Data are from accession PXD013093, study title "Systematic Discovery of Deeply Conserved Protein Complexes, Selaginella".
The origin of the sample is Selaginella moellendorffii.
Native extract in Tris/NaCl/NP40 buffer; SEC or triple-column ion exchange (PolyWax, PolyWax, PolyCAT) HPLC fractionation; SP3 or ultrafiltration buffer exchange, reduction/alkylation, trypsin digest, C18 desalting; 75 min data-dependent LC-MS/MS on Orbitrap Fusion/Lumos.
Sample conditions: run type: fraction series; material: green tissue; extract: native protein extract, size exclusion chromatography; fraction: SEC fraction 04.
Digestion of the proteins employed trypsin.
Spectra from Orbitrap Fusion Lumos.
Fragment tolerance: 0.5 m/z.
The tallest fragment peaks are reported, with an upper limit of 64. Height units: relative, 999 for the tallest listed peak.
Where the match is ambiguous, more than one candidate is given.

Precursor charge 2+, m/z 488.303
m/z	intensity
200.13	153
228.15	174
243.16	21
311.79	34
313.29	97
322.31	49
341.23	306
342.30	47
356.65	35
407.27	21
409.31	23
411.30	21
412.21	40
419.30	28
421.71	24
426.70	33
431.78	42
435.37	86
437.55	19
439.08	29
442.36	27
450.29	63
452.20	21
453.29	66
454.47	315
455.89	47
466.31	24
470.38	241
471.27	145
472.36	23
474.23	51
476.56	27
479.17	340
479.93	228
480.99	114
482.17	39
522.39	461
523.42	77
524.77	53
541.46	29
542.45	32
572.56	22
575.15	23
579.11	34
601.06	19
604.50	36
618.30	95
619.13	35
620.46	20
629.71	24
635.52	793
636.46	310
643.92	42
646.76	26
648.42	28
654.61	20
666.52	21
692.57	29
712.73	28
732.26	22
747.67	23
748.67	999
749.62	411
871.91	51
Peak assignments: 322.31 [y2], 435.37 [y3], 522.39 [y4], 635.52 [y5], 748.67 [y6], 228.15 [b2], 341.23 [b3], 454.47 [b4], 541.46 [b5], 654.61 [b6], 437.55 [b4-NH3], 200.13 [a2], 313.29 [a3], 479.17 [prec-H2O²⁺], 636.46 [y5 iso1], 749.62 [y6 iso1]
Possible peptides:
  NLLLSLFR | 0.99
Matched intensity: 67%
Cleavages seen: 5 of 7
Neutral mass: 974.591 Da